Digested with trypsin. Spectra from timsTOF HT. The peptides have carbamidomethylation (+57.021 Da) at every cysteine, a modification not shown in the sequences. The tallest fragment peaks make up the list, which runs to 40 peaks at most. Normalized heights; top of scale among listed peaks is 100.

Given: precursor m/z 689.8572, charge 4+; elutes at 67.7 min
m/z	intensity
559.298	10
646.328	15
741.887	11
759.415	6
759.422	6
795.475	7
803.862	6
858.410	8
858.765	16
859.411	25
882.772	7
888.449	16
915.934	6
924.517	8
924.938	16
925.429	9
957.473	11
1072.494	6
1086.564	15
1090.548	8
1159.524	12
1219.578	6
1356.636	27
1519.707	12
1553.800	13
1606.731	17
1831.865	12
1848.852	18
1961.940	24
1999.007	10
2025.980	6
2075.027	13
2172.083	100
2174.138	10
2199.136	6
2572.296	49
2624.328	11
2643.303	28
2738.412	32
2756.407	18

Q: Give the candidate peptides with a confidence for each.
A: {"LASNAKPILEISYHEAMELSHFGAK": 0.99}

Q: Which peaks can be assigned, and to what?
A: {"y5": 559.298, "y6": 646.328, "y7": 759.415, "b8": 795.475, "y14^2": 803.862, "y8": 888.449, "y16-H2O^2": 915.934, "y16^2": 924.938, "y19^2": 1086.564, "y10": 1090.548, "y11": 1219.578, "y12": 1356.636, "y13": 1519.707, "y14": 1606.731, "y16-NH3": 1831.865, "y16": 1848.852, "y17": 1961.940, "y18": 2075.027, "y19": 2172.083, "y23": 2572.296, "y24": 2643.303, "parent": 2756.407}

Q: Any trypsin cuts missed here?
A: The peptide contains none.

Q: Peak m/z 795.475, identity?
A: What appears at m/z 795.475 is b8, namely the first 8 residues (LASNAKPI), charge 1+.